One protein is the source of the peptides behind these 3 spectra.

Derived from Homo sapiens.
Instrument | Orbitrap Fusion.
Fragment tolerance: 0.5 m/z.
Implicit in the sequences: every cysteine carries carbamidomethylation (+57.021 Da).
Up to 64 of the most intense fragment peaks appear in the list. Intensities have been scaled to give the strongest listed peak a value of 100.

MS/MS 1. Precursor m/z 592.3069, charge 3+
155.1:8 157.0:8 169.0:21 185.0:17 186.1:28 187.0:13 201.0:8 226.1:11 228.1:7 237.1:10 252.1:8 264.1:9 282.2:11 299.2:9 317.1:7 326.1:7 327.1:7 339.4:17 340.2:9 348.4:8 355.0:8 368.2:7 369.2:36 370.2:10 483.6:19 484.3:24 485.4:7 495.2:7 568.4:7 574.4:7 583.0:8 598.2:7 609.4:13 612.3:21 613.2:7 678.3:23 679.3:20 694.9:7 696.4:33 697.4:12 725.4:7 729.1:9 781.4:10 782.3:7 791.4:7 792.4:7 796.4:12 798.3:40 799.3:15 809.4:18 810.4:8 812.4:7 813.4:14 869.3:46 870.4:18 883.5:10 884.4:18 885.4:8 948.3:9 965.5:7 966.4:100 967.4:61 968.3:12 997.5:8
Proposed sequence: K[Label:13C(6)15N(2)]LSSANSLPAGEQDSPR[Label:13C(6)15N(4)]
Conf.: near certain
Assigned peaks: 185.0 (y(1) +R[Label:13C(6)15N(4)]), 282.2 (y(2) +P), 369.2 (y(3) +S), 484.3 (y(4) +D), 612.3 (y(5) +Q), 798.3 (y(7) +GE), 869.3 (y(8) +A), 966.4 (y(9) +P), 483.6 (y(9)++), 169.0 (b(3)++ +K[Label:13C(6)15N(2)]LS), 495.2 (b(5) +SA), 609.4 (b(6) +N), 696.4 (b(7) +S), 809.4 (b(8) +L), 796.4 (b(16)++), 264.1 (y(2)-H2O), 678.3 (b(7)-H2O), 791.4 (b(8)-H2O), 694.9 (b(14)-H2O++), 370.2 (y(3) M+1), 485.4 (y(4) M+1), 613.2 (y(5) M+1), 697.4 (b(7) M+1), 799.3 (y(7) M+1), 810.4 (b(8) M+1), 870.4 (y(8) M+1), 967.4 (y(9) M+1)

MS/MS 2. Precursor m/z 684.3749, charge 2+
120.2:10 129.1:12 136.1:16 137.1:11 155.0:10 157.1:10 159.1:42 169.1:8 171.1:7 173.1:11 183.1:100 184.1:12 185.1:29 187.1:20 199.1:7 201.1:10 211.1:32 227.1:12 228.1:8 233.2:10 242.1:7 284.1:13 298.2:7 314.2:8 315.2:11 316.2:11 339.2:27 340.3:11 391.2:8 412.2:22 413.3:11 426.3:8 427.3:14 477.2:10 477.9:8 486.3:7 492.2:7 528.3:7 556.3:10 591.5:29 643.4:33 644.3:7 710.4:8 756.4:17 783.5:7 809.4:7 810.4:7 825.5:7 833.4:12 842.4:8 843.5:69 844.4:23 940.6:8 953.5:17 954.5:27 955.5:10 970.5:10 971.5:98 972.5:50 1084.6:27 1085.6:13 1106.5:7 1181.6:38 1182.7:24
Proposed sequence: SVPIQSLSELER[Label:13C(6)15N(4)]
Conf.: near certain
Assigned peaks: 185.1 (y(1) +R[Label:13C(6)15N(4)]), 314.2 (y(2) +E), 427.3 (y(3) +L), 556.3 (y(4) +E), 643.4 (y(5) +S), 756.4 (y(6) +L), 843.5 (y(7) +S), 971.5 (y(8) +Q), 486.3 (y(8)++), 1084.6 (y(9) +I), 1181.6 (y(10) +P), 591.5 (y(10)++), 187.1 (b(2) +SV), 284.1 (b(3) +P), 825.5 (y(7)-H2O), 953.5 (y(8)-H2O), 954.5 (y(8)-NH3), 477.2 (y(8)-H2O++), 169.1 (b(2)-H2O), 159.1 (a(2)), 644.3 (y(5) M+1), 844.4 (y(7) M+1), 955.5 (y(8)-NH3 M+1), 972.5 (y(8) M+1), 1085.6 (y(9) M+1), 1182.7 (y(10) M+1)

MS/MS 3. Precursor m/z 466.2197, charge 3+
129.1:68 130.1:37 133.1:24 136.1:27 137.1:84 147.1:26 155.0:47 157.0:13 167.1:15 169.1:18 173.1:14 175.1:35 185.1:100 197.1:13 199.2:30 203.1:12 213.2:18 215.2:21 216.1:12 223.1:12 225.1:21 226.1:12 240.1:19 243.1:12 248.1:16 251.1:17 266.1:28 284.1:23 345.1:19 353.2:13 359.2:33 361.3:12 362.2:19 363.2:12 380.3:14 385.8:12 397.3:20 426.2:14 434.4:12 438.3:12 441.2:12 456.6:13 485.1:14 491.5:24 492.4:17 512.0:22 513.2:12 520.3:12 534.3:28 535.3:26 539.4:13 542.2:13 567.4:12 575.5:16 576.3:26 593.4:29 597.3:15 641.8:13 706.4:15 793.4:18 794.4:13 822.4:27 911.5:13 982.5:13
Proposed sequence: LVDSCCQHLEK[Label:13C(6)15N(2)]
Conf.: near certain
Assigned peaks: 155.0 (y(1) +K[Label:13C(6)15N(2)]), 284.1 (y(2) +E), 397.3 (y(3) +L), 534.3 (y(4) +H), 822.4 (y(6) +CQ), 982.5 (y(7) +C), 213.2 (b(2) +LV), 137.1 (y(1)-H2O), 266.1 (y(2)-H2O), 380.3 (y(3)-NH3), 359.2 (b(6)-H2O++), 185.1 (a(2))

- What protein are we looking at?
  Rho GTPase-activating protein 6 (ARHGAP6, O43182).

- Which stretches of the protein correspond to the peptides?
  SVPIQSLSELER (213-224), LVDSCCQHLEK (413-423), KLSSANSLPAGEQDSPR (925-941).

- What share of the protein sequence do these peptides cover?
  The sequence coverage is 40 of 974 residues, equal to 4%.